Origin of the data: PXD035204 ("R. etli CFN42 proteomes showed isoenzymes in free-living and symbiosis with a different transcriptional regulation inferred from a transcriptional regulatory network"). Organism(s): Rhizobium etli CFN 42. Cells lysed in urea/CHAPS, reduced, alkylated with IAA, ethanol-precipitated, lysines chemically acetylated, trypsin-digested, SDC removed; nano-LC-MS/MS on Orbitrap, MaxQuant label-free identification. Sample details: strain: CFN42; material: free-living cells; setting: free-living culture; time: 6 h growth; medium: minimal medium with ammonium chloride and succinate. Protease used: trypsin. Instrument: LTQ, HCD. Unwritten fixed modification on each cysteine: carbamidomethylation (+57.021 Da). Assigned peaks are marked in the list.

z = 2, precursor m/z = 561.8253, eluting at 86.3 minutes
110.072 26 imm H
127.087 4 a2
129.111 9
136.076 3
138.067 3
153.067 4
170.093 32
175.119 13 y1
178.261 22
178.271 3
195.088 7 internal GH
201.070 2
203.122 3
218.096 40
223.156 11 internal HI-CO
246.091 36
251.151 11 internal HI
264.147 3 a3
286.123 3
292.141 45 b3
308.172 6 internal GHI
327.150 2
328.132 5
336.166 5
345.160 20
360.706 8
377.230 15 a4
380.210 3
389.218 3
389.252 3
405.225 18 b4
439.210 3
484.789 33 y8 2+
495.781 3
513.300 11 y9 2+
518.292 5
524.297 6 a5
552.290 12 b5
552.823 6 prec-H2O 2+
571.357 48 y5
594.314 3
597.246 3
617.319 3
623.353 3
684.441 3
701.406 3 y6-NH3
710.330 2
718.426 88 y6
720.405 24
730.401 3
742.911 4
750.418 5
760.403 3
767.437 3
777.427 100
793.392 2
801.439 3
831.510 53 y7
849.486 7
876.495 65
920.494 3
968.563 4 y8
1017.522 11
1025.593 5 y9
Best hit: PGHIFPLVSR
Assignment confidence: 99%
Elemental formula: C53H83N15O12; Theoretical neutral mass: 1121.6346 Da; Precursor mass error: +1.3 ppm; Share of listed intensity explained: 47%; Cleavages seen: 6 of 9; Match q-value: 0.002; Neutral mass: 1121.636 Da